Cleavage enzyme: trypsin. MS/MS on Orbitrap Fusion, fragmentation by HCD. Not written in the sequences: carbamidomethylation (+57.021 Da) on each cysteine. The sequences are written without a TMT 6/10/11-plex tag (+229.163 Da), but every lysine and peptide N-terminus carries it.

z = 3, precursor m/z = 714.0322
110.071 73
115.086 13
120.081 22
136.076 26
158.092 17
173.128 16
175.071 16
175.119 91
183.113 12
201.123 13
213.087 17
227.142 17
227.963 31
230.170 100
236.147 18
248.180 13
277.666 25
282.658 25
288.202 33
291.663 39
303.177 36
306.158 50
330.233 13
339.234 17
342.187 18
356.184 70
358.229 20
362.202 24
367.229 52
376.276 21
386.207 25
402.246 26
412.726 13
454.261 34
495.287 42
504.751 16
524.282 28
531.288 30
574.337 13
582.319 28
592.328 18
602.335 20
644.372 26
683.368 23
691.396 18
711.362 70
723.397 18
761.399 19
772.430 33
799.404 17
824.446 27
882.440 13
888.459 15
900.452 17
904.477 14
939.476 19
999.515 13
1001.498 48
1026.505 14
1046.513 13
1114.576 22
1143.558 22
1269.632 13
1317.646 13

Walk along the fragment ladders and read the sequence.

The precursor appears at m/z 714.0322 with charge 3+; its neutral mass is 2139.075 Da.

y series from the C-terminal end, starting value H2O + H+ (19.018):
y1 175.119: +156.101 = R
y2 288.202: +113.083 = L/I
y3 402.246: +114.044 = N
y4 531.288: +129.042 = E
y5 644.372: +113.084 = L/I
y6 772.430: +128.058 = Q
y8 1001.498: +229.068 = a gap, perhaps D + N
y9 1114.576: +113.078 = L/I
What is left from the last y ion to MH+: 1025.51 = an unassigned stretch

The b ladder begins at 1.007 (a proton) and is read from the N-terminus:
b1 367.229: +366.222 = H with the terminal +229.16
b2 454.261: +87.032 = S
b3 582.319: +128.058 = Q
b4 711.362: +129.043 = E
b5 824.446: +113.084 = L/I
b6 939.476: +115.030 = a mass that would fit D
b7 1026.505: +87.029 = S

Together the steps give HSQEL[115.030 Da]SL[229.068 Da]QLENLR, with each open stretch written as its mass. L = Leu or Ile.

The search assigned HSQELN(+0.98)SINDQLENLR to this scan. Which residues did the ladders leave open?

115.030: N(+0.98), 115.027 by calculation
229.068: ND, 229.070 by calculation
Its calculated mass is 2139.076 Da, and the precursor gives 2139.075.

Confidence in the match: 0.98
Annotated peaks:
| m/z | ion |
|---|---|
| 110.07 | immonium H |
| 158.09 | y1-NH3 |
| 173.13 | internal SI-CO |
| 175.12 | y1 |
| 183.11 | internal SI-H2O |
| 201.12 | internal SI |
| 230.17 | cleaved tag |
| 282.66 | b3-H2O^2 |
| 288.20 | y2 |
| 291.66 | b3^2 |
| 339.23 | a1 |
| 356.18 | b4^2 |
| 367.23 | b1 |
| 402.25 | y3 |
| 412.73 | b5^2 |
| 454.26 | b2 |
| 504.75 | b7-H2O^2 |
| 531.29 | y4 |
| 582.32 | b3 |
| 644.37 | y5 |
| 683.37 | a4 |
| 711.36 | b4 |
| 772.43 | y6 |
| 824.45 | b5 |
| 939.48 | b6 |
| 1001.50 | y8 |
| 1026.51 | b7 |
| 1114.58 | y9 |